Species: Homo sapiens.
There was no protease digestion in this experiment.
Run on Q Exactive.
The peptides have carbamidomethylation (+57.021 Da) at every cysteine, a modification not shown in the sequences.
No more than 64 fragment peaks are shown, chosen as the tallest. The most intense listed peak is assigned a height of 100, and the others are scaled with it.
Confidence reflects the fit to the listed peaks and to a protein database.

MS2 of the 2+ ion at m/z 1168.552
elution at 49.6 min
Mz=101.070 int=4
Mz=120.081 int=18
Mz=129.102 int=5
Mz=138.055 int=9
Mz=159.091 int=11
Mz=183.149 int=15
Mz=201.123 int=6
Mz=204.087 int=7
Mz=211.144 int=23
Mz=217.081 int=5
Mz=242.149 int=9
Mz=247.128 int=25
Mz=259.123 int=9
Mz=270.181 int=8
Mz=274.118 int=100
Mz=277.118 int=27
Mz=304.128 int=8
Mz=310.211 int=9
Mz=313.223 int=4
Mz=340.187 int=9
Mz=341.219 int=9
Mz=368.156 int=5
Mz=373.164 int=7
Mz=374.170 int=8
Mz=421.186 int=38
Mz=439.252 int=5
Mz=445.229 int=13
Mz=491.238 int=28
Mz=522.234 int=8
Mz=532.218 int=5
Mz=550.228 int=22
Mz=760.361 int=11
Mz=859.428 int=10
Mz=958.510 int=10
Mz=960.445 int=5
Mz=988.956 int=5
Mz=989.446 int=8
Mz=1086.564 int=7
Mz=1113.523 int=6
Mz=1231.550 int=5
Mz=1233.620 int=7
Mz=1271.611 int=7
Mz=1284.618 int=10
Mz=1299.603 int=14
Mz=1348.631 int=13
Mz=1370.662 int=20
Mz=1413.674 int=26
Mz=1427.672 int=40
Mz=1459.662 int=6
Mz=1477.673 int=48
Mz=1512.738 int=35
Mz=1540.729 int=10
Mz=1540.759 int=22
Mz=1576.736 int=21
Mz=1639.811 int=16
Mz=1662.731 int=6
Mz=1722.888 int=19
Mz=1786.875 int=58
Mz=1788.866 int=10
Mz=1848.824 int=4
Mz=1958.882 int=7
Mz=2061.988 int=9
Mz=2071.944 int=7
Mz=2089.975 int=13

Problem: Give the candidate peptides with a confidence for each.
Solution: SWFEPLVEDM[Oxidation]QRQWAGLVE
Confidence: 99%
Lower-ranked matches: none in contention

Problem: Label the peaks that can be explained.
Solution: 274.118 = b2 | 1786.875 = y15 | 1477.673 = y12 | 421.186 = b3 | 1512.738 = y13-CH4SO | 277.118 = internal-FE | 1413.674 = y12-CH4SO | 247.128 = y2 | 211.144 = internal-PL | 550.228 = b4 | 1576.736 = y13 | 120.081 = immonium F | 183.149 = internal-PL-CO | 2089.975 = b17 | 1348.631 = y11 | 760.361 = b6 | 159.091 = immonium W | 859.428 = b7 | 958.510 = y8 | 341.219 = internal-AGLV | 2061.988 = a17 | 340.187 = internal-EPL | 310.211 = internal-PLV | 242.149 = internal-AGL | 374.170 = internal-FEP | 522.234 = a4 | 270.181 = internal-GLV | 1958.882 = b16-H2O | 1086.564 = y9 | 2071.944 = b17-H2O | 1662.731 = b13 | 1459.662 = y12-H2O | 439.252 = internal-EPLV | 532.218 = b4-H2O | 988.956 = b16(2+) | 960.445 = b15(2+) | 1848.824 = b14 | 101.070 = immonium Q

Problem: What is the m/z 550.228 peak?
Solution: The peak at m/z 550.228 is assigned to b4, which represents the first 4 residues (SWFE), charge 1+.

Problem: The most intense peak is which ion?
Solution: m/z 274.118 corresponds to b2, i.e. the first 2 residues (SW), charge 1+.